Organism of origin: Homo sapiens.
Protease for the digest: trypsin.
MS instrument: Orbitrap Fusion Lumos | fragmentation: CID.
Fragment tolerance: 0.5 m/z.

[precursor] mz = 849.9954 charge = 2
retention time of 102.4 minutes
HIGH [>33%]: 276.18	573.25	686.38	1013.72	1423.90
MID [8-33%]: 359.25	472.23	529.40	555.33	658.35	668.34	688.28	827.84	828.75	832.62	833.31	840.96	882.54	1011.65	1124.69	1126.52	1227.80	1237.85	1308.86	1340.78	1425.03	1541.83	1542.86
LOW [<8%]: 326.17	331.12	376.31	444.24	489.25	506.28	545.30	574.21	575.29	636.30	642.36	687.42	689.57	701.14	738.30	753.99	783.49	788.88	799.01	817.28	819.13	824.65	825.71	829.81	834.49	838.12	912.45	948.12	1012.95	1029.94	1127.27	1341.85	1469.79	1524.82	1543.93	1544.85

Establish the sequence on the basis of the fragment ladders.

Neutral mass 1697.976 Da (precursor m/z 849.9954, 2+).

y ladder, starting at 19.018 for water plus a proton, read from the C-terminus:
y2 276.18: +257.16 = a gap (could be A + W, or C(+57.02) + P, or E + Q, or R + T, in either order)
y ion 575.29: +299.11 = a gap (could be L/I + W, in either order)
y ion 688.28: +112.99 = L/I
y ion 817.28: +129.00 = E
y ion 1013.72: +196.44 = a gap (could be P + V, in either order)
y ion 1126.52: +112.80 = L/I
y ion 1227.80: +101.28 = T
y ion 1340.78: +112.98 = L/I
MH+ exceeds the last y ion by 358.20, corresponding to E with the terminal +229.16

With a proton (1.007) as the starting point, the b ladder from the N-terminus reads:
b1 359.25: +358.24 = E with the terminal +229.16
b2 472.23: +112.98 = L/I
b3 573.25: +101.02 = T
b4 686.38: +113.13 = L/I
b5 783.49: +97.11 = P
b6 882.54: +99.05 = V
b7 1011.65: +129.11 = E
b8 1124.69: +113.04 = L/I
b9 1237.85: +113.16 = L/I
b10 1308.86: +71.01 = A
b11 1423.90: +115.04 = D
b12 1524.82: +100.92 = T
Difference between MH+ less water and the last b ion: 156.15 = R

[+229.1629]-ELTLPVELLADTR, calculated mass 1697.977 Da, is the peptide that was matched. Note that the steps do not separate L from I.

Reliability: confident
Peak labels: 276.18 (y2), 331.12 (a1), 359.25 (b1), 472.23 (b2), 545.30 (a3), 555.33 (b3-H2O), 573.25 (b3), 574.21 (b3 isotope), 575.29 (y5), 658.35 (a4), 668.34 (b4-H2O), 686.38 (b4), 687.42 (b4 isotope), 688.28 (y6), 783.49 (b5), 817.28 (y7), 840.96 (p-H2O++), 882.54 (b6), 1011.65 (b7), 1013.72 (y9), 1124.69 (b8), 1126.52 (y10), 1227.80 (y11), 1237.85 (b9), 1308.86 (b10), 1340.78 (y12), 1341.85 (y12 isotope), 1423.90 (b11), 1425.03 (b11 isotope), 1524.82 (b12)